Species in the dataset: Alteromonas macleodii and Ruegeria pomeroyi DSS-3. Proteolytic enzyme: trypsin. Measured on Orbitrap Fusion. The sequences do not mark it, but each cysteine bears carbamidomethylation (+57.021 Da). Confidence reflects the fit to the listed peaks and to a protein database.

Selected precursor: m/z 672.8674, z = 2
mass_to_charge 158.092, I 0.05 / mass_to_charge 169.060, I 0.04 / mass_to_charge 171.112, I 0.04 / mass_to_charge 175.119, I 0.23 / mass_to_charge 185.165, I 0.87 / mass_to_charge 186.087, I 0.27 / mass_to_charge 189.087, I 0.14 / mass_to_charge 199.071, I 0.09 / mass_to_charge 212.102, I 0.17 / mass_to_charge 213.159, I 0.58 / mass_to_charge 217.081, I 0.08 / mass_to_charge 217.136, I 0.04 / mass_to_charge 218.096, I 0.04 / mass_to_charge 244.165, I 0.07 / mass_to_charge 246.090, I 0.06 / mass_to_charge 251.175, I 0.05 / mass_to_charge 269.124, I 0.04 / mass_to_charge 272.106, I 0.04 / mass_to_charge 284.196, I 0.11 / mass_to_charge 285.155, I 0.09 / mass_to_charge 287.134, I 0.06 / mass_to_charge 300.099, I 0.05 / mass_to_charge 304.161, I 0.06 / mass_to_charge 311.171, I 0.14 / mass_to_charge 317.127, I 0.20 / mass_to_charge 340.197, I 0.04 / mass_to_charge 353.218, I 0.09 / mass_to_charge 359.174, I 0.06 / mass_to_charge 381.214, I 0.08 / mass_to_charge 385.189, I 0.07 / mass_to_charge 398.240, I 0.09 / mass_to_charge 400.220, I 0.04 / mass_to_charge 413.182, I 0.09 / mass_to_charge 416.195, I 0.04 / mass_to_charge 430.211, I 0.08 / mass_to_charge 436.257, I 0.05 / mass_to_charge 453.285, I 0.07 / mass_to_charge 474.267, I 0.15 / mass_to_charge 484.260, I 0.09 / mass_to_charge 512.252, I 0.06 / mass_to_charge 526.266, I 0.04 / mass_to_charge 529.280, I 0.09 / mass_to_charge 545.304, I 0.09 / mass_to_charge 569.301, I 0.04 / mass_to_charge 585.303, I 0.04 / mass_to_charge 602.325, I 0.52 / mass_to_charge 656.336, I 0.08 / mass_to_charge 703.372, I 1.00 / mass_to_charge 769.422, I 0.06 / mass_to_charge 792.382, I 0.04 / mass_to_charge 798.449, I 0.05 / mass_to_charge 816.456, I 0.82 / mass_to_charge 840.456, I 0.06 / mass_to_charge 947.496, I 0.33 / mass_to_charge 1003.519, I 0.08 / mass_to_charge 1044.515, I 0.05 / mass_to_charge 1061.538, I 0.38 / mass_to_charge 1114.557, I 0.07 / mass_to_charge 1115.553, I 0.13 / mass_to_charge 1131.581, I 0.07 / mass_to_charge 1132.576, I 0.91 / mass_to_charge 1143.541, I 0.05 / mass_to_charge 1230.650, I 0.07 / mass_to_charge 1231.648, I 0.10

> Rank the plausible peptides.
LVANMLTGAGIER 0.99

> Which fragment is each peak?
175.119,y1
304.161,y2
474.267,y4
545.304,y5
602.325,y6
703.372,y7
816.456,y8
947.496,y9
1061.538,y10
1132.576,y11
1231.648,y12
213.159,b2
284.196,b3
398.240,b4
529.280,b5
158.092,y1-NH3
287.134,y2-NH3
400.220,y3-NH3
585.303,y6-NH3
798.449,y8-H2O
1044.515,y10-NH3
1114.557,y11-H2O
1115.553,y11-NH3
381.214,b4-NH3
512.252,b5-NH3
185.165,a2
171.112,internal VA
186.087,internal AN
218.096,internal NM-CO
246.090,internal NM
285.155,internal VAN
317.127,internal ANM
359.174,internal NML
416.195,internal VANM
430.211,internal ANML
Likely also present: DTDGSPNVVQYALSTSHPK [z=3] - b2 217.081, y2 244.165, y5 569.301, y6 656.336, y7 769.422, y8 840.456, y9 1003.519, y10 1131.581, y11 1230.650